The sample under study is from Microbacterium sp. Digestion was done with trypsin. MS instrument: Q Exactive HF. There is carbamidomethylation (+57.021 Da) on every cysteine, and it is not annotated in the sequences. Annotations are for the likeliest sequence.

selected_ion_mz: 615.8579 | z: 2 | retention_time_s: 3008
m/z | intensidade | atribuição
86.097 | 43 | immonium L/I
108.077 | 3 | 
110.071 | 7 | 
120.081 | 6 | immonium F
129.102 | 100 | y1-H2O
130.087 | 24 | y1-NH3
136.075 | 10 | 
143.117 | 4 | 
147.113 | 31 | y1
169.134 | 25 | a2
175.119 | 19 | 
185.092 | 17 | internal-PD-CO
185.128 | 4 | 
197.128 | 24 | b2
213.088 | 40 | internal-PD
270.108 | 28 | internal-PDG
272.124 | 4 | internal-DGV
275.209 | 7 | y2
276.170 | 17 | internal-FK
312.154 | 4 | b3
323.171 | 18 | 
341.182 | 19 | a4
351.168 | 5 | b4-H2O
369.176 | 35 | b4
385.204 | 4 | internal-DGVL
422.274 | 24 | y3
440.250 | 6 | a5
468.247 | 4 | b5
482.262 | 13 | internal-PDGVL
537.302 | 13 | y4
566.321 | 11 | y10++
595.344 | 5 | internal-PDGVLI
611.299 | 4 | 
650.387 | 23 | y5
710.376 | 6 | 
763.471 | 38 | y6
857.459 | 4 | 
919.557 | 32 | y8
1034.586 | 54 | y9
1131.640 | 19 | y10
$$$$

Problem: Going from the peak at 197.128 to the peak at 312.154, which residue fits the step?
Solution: They sit 115.026 apart, and that matches aspartate (D) (residue mass 115.027).

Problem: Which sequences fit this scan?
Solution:
1) VPDGVLIDFKK [99%]

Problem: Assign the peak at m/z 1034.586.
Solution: For m/z 1034.586, the assignment is y9: the last 9 residues (DGVLIDFKK), charge 1+.